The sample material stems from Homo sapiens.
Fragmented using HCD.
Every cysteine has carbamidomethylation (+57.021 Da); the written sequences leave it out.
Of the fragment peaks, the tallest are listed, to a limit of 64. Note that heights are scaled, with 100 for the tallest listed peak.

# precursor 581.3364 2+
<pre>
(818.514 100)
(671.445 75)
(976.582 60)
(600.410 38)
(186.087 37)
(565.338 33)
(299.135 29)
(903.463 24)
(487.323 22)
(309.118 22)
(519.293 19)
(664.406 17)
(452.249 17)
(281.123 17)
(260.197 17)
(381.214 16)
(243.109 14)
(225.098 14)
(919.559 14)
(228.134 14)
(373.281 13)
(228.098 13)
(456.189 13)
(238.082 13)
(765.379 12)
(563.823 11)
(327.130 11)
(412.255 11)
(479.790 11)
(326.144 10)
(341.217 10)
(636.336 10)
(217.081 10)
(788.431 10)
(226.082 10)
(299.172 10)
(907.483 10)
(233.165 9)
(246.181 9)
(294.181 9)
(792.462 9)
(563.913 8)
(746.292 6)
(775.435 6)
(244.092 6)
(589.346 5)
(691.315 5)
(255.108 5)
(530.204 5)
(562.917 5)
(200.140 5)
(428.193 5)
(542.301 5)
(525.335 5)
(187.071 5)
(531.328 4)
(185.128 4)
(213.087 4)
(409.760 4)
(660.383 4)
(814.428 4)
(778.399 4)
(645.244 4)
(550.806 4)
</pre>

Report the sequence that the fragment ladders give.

From precursor m/z 581.3364 and charge 2+, the neutral mass comes to 1160.658 Da.

y series, reading in from the C-terminus, initial value water plus a proton (19.018):
y2 260.197: +241.179 = tentatively K + L/I, order unknown
y3 373.281: +113.084 = L/I
y4 487.323: +114.042 = N
y5 600.410: +113.087 = L/I
y6 671.445: +71.035 = A
y7 818.514: +147.069 = F
y8 919.559: +101.045 = T
y9 976.582: +57.023 = G
Step from the last y ion to MH+: 185.08 = tentatively A + N, or G + Q, order unknown

b ladder from the N-terminus, baseline proton = 1.007:
b2 186.087: +185.080 = tentatively A + N, or G + Q, order unknown
b3 243.109: +57.022 = G

Together the steps give <185.080>GTFALNL<241.179>, with each open stretch written as its mass. Each L may be isoleucine.

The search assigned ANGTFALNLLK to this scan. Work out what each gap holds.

AN weighs 185.080, for the gap of 185.080.
LK weighs 241.179, for the gap of 241.179.
Peptide mass: 1160.655 Da (calculated).

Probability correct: 99%
Marked peaks: 185.128 (internal AL), 186.087 (b2), 200.140 (internal LN-28), 225.098 (b3-18), 226.082 (b3-17), 228.134 (internal LN), 243.109 (b3), 260.197 (y2), 299.172 (internal ALN), 326.144 (b4-18), 327.130 (b4-17), 341.217 (internal LNL), 373.281 (y3), 409.760 (y7^2), 412.255 (internal ALNL), 479.790 (y9-18^2), 487.323 (y4), 600.410 (y5), 671.445 (y6), 818.514 (y7), 919.559 (y8), 976.582 (y9)